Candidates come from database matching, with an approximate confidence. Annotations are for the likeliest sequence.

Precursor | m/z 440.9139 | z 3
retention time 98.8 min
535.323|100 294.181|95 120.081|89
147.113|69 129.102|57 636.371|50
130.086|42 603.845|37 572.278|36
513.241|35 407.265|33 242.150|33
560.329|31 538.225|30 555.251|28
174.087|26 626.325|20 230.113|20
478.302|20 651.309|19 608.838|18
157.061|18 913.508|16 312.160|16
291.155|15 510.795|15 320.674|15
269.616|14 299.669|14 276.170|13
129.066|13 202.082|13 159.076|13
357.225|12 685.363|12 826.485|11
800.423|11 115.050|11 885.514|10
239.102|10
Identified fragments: 147.113 is y1; 294.181 is y2; 407.265 is y3; 478.302 is y4; 535.323 is y5; 636.371 is y6; 510.795 is y9 2+; 560.329 is y10 2+; 603.845 is y11 2+; 202.082 is b2; 572.278 is b5; 685.363 is b6; 129.102 is y1-H2O; 130.086 is y1-NH3; 276.170 is y2-H2O; 555.251 is b5-NH3; 174.087 is a2; 129.066 is internal-GA; 159.076 is internal-TG; 230.113 is internal-TGA; 242.150 is internal-GAL; 120.081 is Imm-F
First choice: NSVRDITGALFK (99%)
Formula: C58H97N17O18 | Theoretical neutral mass: 1319.7197 Da | Mass error: +0.1 ppm | Protein: Cytochrome P450 1A2 (CYP1A2, P05177) | Position in protein: 278-289 | Observed mass: 1319.720 Da

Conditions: The sample material stems from Homo sapiens. The sample: method: Q Exactive, LC-MS/MS. Proteins were subjected to digestion with trypsin. Note that fragmentation was by HCD.